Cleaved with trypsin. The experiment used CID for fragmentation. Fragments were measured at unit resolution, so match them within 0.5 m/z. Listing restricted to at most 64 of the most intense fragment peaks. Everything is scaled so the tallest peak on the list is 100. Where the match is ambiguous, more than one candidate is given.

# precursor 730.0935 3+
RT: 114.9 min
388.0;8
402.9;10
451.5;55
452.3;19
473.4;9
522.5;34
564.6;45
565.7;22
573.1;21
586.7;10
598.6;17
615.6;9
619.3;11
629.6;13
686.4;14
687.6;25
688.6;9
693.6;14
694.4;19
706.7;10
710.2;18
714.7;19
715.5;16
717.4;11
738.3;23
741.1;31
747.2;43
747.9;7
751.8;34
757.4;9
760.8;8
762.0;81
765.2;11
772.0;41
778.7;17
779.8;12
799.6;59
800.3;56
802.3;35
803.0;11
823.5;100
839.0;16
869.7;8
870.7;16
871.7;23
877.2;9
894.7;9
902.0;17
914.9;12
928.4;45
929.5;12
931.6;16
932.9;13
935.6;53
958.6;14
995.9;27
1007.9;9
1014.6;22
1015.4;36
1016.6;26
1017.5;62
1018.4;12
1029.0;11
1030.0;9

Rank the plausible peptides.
{"[TMTpro]-LRTEVIQLEDTLAQVR": "99%"}

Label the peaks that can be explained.
473.4 (y4), 802.3 (y7), 522.5 (y9++), 586.7 (y10++), 757.4 (y13++), 402.9 (b4++), 629.6 (b8++), 751.8 (b10++)

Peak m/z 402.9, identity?
The annotation at m/z 402.9 is b4++, which stands for the first 4 residues (LRTE), charge 2+.

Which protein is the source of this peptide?
E3 ubiquitin-protein ligase BRE1A (RNF20, Q5VTR2), residues 434 to 449 (shared; other genes: 1).

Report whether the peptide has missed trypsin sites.
Number missed: 1, directly after R2.